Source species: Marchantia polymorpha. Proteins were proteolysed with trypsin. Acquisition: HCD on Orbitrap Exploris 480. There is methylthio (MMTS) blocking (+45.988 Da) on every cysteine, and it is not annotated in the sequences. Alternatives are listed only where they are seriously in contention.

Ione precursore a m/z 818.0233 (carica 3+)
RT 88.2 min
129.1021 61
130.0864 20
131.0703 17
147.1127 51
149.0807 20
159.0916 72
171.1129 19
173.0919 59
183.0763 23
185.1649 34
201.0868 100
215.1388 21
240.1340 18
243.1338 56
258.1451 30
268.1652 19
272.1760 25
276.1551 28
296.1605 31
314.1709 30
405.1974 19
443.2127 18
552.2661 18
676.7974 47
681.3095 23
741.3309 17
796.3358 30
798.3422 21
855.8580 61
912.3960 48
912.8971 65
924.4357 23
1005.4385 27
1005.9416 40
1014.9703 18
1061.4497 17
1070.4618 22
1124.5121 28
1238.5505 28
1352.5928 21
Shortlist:
* EALEWLDDNQNAEKDEFEEK (prob. 90%)
Mods: none
Theoretical neutral mass: 2451.0714 Da
Mass error: -9.5 ppm
Protein: Uncharacterized protein (AXG93_4324s1140, A0A176VZV9)
Position in protein: 603-622
Protein's organism: Marchantia polymorpha
Stretches of unproven order: E1-A2, D8-Q10, A12-E13
Ions assigned:
201.0868 b2
159.0916 imm(W)
912.8971 y15²⁺+i
129.1021 y1-H2O
855.8580 y14²⁺
173.0919 a2
243.1338 internal-LE
147.1127 y1
912.3960 y15²⁺
1005.9416 y16²⁺+i
296.1605 b3-H2O
796.3358 y6
314.1709 b3
258.1451 y2-H2O
276.1551 y2
1124.5121 y9
1238.5505 y10
1005.4385 y16²⁺
681.3095 y5
924.4357 y7
183.0763 b2-H2O
798.3422 y13²⁺
215.1388 internal-LE-CO
130.0864 y1-NH3
405.1974 y3
552.2661 y4
443.2127 b4
1061.4497 y17-NH3²⁺